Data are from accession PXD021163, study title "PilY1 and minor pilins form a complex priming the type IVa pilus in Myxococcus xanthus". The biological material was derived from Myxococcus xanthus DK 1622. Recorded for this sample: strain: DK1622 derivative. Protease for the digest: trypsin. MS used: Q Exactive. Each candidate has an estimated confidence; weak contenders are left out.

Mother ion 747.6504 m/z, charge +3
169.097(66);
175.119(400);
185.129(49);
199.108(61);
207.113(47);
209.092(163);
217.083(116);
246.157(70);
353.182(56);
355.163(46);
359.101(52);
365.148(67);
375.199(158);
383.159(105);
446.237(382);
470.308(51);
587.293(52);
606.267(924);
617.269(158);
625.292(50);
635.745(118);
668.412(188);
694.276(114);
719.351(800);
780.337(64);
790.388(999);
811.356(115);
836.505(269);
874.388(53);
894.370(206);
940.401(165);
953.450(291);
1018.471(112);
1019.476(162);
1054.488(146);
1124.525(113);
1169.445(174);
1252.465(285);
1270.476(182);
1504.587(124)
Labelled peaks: 175.119 y1, 375.199 y3, 446.237 y4, 606.267 y5, 719.351 y6, 790.388 y7, 953.450 y8, 209.092 b2-H2O, 383.159 b4-H2O, 617.269 b6-H2O, 780.337 b7-H2O, 894.370 b8-H2O, 1270.476 b11-H2O, 635.745 b11-H2O^2, 1504.587 b13-H2O, 199.108 a2, 185.129 internal-AL, 217.083 internal-DT
Possible peptides:
1) EPSSPHYNC[Carbamidomethyl]DTYALC[Carbamidomethyl]AAER, very likely
Modified residues: carbamidomethylation on C9 and carbamidomethylation on C15
Theoretical neutral mass: 2239.9263 Da
Mass error: +1.4 ppm
Intensity explained: 68%
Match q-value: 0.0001
Measured neutral mass: 2239.929 Da
Residues the ladder does not order: E1-T11, A17-E18